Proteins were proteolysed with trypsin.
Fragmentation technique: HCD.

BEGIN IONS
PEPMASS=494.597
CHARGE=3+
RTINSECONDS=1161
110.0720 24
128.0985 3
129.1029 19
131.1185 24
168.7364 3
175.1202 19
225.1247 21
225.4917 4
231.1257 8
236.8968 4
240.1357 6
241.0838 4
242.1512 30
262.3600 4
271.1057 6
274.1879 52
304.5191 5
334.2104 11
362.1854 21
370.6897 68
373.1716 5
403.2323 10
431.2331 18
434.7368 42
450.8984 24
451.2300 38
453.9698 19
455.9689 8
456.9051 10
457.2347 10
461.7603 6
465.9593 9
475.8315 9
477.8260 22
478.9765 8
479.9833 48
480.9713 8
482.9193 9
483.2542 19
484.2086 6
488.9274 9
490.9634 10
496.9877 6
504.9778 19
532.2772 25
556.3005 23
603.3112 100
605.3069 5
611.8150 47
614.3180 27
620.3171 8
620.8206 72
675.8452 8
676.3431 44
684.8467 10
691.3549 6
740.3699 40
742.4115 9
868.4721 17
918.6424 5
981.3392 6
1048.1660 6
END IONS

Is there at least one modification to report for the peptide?
No modification to report.

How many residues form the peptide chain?
Length: 12 residues.

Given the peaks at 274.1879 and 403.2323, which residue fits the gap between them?
Peak-to-peak difference 129.0444; matches glutamate (E), residue mass 129.0426.

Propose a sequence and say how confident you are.
1) LQEKDKHAEEVR 99%

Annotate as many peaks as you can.
110.0720 imm H, 175.1202 y1, 225.1247 b2-17, 242.1512 b2, 274.1879 y2, 370.6897 y6^2, 373.1716 int. EKD, 403.2323 y3, 431.2331 b7-18^2, 434.7368 y7^2, 456.9051 y11^3, 488.9274 parent-17^3, 532.2772 y4, 556.3005 y9^2, 603.3112 y5, 611.8150 y10-18^2, 614.3180 b5, 620.8206 y10^2, 675.8452 y11-18^2, 676.3431 y11-17^2, 684.8467 y11^2, 740.3699 y6, 742.4115 b6, 868.4721 y7